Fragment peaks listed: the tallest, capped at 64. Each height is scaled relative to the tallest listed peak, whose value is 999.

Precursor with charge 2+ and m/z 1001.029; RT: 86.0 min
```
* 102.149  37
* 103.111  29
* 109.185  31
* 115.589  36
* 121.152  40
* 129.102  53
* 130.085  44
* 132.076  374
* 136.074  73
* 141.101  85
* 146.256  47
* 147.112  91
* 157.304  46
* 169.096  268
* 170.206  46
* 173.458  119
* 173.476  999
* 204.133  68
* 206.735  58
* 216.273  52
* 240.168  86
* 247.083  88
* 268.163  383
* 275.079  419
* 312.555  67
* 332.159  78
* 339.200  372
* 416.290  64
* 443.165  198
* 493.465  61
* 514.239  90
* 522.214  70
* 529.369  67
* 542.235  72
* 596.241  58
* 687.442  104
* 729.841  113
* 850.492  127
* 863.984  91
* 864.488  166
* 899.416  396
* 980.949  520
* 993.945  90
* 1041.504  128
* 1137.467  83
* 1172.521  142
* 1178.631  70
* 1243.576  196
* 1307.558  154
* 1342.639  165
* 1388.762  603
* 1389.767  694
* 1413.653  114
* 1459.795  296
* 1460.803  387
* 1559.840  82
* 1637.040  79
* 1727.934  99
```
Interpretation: (cam)-GC(cam)PAVAPIDNVYGTLGLVK (likely, 75%)
Neutral mass: 2000.043 Da
Assignments: y1 +K = 147.112, y4 +GLV = 416.290, y5 +L = 529.369, y7 +GT = 687.442, y8 +Y = 850.492, y11 +DNV = 1178.631, y13 +PI = 1388.762, y14 +A = 1459.795, y17 2+ +PAV = 863.984, b2 +(cam)-GC(cam) = 275.079, b4 +PA = 443.165, b5 +V = 542.235, y1-H2O = 129.102, y1-NH3 = 130.085, a2 = 247.083, a5 = 514.239, internal PAV = 268.163, internal PAVA = 339.200, imm(Y) = 136.074, y17 2+ isotope = 864.488, y13 isotope = 1389.767, y14 isotope = 1460.803

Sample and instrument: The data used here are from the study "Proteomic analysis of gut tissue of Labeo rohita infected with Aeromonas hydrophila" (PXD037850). The sample analysed here came from Labeo rohita. SDS lysis, FASP trypsin digestion, C18 tip cleanup; 1 ug peptides on Easy-nLC 1200 with Orbitrap Fusion, 120 min gradient, DDA, label-free quantification. Sample details: material: intestine tissue; treatment: vehicle (PBS injection); time: 48 hours post infection. Cleaved with trypsin. Acquisition: HCD on Orbitrap Fusion.